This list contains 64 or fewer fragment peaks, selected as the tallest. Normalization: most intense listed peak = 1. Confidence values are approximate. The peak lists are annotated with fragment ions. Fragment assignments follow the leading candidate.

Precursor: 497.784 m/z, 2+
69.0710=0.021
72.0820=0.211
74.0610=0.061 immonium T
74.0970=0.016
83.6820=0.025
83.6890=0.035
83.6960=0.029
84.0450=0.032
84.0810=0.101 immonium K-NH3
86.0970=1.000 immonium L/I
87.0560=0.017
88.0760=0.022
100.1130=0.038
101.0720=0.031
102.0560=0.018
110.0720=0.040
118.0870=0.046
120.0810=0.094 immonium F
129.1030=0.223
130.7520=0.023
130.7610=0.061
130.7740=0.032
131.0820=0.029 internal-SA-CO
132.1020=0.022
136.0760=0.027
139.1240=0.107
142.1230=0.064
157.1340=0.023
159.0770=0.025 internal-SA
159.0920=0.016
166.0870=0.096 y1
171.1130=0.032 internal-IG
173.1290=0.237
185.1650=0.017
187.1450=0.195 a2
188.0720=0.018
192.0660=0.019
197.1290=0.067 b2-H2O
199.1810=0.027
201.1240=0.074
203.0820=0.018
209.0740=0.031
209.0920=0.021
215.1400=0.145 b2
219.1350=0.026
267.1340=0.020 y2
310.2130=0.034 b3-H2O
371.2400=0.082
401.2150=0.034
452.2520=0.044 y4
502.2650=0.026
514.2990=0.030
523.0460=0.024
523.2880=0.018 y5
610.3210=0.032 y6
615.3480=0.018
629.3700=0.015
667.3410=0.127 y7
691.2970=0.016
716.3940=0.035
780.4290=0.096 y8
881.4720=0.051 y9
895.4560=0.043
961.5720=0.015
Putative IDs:
* ITIGSAGKTF, probability 80%
* LTIGSAGKTF, probability 20%
I/L variants: identical fragment masses.
Observed mass: 993.553 Da

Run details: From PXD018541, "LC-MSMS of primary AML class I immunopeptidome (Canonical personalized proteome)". Organism of origin: Homo sapiens. Sample conditions: material: leukemic blasts; clinical group: acute myeloid leukemia; extract: MHC class I peptides. No protease digestion was performed before the peptides were measured. Which instrument? Q Exactive HF.